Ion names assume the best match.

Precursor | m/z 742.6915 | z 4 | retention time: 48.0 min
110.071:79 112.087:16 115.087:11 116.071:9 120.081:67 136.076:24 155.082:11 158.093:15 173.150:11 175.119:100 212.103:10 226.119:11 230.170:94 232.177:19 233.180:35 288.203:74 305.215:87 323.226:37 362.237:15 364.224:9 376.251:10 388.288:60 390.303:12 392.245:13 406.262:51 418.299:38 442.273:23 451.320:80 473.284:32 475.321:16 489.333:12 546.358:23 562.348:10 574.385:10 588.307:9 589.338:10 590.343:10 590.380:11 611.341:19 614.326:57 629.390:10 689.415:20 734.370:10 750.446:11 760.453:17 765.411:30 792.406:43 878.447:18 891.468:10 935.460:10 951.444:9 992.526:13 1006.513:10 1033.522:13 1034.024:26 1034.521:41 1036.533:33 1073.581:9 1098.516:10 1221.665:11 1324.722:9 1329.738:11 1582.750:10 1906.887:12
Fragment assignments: 451.32 [y1], 760.45 [y12+++], 362.24 [b1], 475.32 [b2], 574.39 [b3], 689.42 [b4], 120.08 [immonium F], 305.22 [cleaved tag]
Candidate: [TMTpro]-GLVDK[TMTpro]FNQGMVDTAK[TMTpro]K[TMTpro] (strong)
Precursor error: -0.0 ppm | Source protein: Protein disulfide isomerase CRELD2 (CRELD2, Q6UXH1) | Residues: 36-51 | Neutral mass: 2966.737 Da

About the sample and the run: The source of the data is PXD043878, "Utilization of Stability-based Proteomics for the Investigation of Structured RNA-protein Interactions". The biological material was derived from Homo sapiens. Recorded for this sample: strain: LNCaP; material: nuclear lysate. The protein sample was treated with trypsin for digestion. Mass spectrometer: Orbitrap Exploris 480. Fragmentation method: HCD.